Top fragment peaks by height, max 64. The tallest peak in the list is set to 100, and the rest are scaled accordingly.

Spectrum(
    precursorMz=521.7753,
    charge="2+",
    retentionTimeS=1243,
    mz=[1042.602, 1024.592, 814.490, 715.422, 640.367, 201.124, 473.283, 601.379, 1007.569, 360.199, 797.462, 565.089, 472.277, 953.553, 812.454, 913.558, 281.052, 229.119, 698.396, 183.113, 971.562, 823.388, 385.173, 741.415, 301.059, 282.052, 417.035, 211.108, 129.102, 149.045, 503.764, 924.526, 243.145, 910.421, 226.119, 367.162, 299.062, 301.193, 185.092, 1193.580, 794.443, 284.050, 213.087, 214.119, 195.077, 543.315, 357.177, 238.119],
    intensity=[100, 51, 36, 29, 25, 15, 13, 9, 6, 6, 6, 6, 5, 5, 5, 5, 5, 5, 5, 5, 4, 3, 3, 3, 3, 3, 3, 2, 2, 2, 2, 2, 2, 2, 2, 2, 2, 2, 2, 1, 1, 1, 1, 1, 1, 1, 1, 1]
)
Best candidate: ETATPAPVEK - high
Modifications: none
Elemental formula: C45H75N11O17
Matched intensity: 12%
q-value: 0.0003
Source protein: Histone H1.5 (H1-5, P16401)
Neutral mass: 1041.536 Da
Residues the ladder does not order: E1-T2, P7-K10
Annotated peaks:
472.277	y4
543.315	y5
640.367	y6
741.415	y7
812.454	y8
129.102	y1-18
794.443	y8-18
213.087	b2-18
385.173	b4-18
Probably co-isolated: EVVNKINRA (2+), giving b2 229.119, y3 360.199, y4 473.283, y5 601.379, y6 715.422, y7 814.490, y8 913.558, b8 953.553

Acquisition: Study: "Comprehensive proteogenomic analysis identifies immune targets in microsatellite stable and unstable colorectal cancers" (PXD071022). The analysed material came from Homo sapiens. Conditions of this sample: material: primary tumor tissue (colon); clinical group: colorectal adenocarcinoma; extract: HLA class I peptides (W6/32 immunoprecipitation). These are peptides measured without any protease digest. Data were collected on Orbitrap Ascend.